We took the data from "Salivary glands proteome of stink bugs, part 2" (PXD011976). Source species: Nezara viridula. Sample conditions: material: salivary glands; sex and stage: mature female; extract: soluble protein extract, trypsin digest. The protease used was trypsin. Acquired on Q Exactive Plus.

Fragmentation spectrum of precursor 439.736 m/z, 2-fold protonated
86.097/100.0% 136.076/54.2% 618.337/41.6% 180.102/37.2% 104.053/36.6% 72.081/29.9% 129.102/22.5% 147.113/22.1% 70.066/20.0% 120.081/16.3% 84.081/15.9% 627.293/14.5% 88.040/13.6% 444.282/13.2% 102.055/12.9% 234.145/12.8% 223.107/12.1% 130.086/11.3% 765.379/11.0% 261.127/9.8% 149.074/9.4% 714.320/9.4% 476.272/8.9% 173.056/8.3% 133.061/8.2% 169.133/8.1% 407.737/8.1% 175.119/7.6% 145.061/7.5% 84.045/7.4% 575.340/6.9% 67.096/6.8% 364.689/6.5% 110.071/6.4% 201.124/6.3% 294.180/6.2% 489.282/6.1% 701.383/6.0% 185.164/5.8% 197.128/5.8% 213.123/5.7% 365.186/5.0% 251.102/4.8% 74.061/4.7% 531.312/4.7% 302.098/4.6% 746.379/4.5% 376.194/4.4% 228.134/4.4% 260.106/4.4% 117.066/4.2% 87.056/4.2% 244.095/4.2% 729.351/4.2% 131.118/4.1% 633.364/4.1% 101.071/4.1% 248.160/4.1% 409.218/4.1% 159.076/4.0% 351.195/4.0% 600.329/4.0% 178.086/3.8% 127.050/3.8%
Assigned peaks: 70.066 immonium P, 84.081 immonium K-NH3, 86.097 immonium L/I, 104.053 immonium M, 129.102 y1-H2O, 130.086 y1-NH3, 147.113 y1, 197.128 b2-CH4SO, 234.145 y2, 261.127 b2, 407.737 prec-CH4SO 2+, 444.282 y4, 531.312 y5, 600.329 y6-H2O, 701.383 y7-CH4SO, 765.379 y7
Best hit: LM[+15.9949]SSPLSK
Posterior probability: 0.99
Alternative assignments: none close
PTMs: oxidation on M2
Theoretical neutral mass: 877.4579 Da
Explained intensity: 40%
Protein's organism: Nezara viridula
Order not fixed by the main ion series: P5-L6